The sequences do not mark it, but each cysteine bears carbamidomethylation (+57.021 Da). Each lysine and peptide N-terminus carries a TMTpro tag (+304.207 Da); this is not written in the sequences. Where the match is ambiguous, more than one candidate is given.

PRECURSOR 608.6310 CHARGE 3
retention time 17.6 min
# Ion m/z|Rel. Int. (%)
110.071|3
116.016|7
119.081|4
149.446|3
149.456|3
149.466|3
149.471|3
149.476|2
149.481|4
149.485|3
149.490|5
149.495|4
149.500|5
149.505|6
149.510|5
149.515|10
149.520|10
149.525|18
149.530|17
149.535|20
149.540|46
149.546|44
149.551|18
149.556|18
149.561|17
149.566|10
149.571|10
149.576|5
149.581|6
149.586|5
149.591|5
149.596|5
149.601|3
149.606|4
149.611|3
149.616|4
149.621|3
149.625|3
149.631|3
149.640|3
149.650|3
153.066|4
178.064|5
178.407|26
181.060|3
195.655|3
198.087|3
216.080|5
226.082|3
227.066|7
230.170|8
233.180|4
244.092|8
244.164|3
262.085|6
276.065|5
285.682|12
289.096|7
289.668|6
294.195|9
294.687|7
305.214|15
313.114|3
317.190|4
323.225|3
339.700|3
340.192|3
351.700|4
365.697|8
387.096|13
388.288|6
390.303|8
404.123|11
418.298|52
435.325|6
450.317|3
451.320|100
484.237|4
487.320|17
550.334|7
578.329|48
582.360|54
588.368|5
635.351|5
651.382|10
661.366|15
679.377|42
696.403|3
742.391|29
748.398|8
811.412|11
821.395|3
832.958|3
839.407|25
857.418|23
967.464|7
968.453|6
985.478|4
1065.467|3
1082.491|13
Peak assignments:
451.320: y1
582.360: y2
742.391: y3
857.418: y4
985.478: y5
418.298: b1
578.329: b2
679.377: b3
839.407: b4
967.464: b5
1082.491: b6
968.453: y5-NH3
484.237: y5-H2O++
661.366: b3-H2O
821.395: b4-H2O
1065.467: b6-NH3
390.303: a1
550.334: a2
651.382: a3
811.412: a4
244.092: int(QD)
262.085: int(CT)
276.065: int(DC)
289.096: int(CQ)
404.123: int(CQD)
305.214: whole tag
Suggested sequence: LCTCQDCMK
Posterior probability: 99%
Elemental formula: C61[13C]14H128N16[15N]4O23S4
Calculated monoisotopic mass: 1822.8695 Da
Mass error: +0.9 ppm
Bond coverage: 8 of 8
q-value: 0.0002
Source protein: Putative E3 ubiquitin-protein ligase UBR7 (UBR7, Q8N806)
Position in protein: 313-321
Neutral mass: 1822.871 Da
Stretches of unproven order: none

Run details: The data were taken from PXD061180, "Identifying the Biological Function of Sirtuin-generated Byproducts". Material from Homo sapiens was analysed. Proteins were subjected to digestion with trypsin. Which instrument and fragmentation? Orbitrap Fusion Lumos and HCD.